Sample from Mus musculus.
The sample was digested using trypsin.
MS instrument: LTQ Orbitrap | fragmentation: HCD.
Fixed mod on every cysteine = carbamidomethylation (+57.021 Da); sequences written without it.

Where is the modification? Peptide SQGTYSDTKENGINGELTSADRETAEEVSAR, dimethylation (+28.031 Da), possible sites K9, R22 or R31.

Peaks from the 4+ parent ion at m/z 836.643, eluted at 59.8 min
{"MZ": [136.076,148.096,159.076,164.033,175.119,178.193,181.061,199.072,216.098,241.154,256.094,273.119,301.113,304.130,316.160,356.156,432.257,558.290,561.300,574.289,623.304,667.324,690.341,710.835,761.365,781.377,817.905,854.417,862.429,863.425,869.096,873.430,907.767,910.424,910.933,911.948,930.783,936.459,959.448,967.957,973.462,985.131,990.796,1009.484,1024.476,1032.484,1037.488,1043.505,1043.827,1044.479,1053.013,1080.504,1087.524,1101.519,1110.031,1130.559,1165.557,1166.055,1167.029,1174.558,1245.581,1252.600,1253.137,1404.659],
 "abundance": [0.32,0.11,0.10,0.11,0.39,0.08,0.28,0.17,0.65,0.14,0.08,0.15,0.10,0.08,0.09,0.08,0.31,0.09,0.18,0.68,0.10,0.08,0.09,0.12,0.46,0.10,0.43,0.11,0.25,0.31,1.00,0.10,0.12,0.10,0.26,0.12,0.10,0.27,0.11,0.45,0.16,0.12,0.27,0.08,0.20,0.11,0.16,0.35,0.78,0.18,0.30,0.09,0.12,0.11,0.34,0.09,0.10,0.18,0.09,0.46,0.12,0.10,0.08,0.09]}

The modification resides on K9; written in full, SQGTYSDTK(+28.03)ENGINGELTSADRETAEEVSAR. Supporting ion data: y10 2+ at 574.289, y18 2+ at 967.957 and y22 2+ at 1174.558. Fit: K9, not R22. It is K9, and not R31, that fits y10 2+ at 574.289, y7 at 761.365 and y22 2+ at 1174.558.

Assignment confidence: 85%
Matched peaks:
136.076  imm(Y)
159.076  int(GT)
175.119  y1
199.072  b2-NH3
216.098  b2
256.094  b3-NH3
273.119  b3
301.113  int(ENG)
316.160  y3-NH3
356.156  b4-H2O
432.257  y4
561.300  y5
574.289  y10 2+
667.324  y12 2+
690.341  y6
710.835  y13 2+
761.365  y7
817.905  y15 2+
862.429  y8
869.096  y24 3+
873.430  y16-H2O 2+
910.933  y17 2+
936.459  y26 3+
959.448  y18-NH3 2+
967.957  y18 2+
973.462  y9-H2O
990.796  y27 3+
1024.476  y28 3+
1032.484  b20-H2O 2+
1043.505  y29 3+
1044.479  y20-NH3 2+
1053.013  y20 2+
1101.519  y21-NH3 2+
1110.031  y21 2+
1130.559  y10-NH3
1165.557  y22-H2O 2+
1166.055  y22-NH3 2+
1174.558  y22 2+
1245.581  y11-NH3
1252.600  y23 2+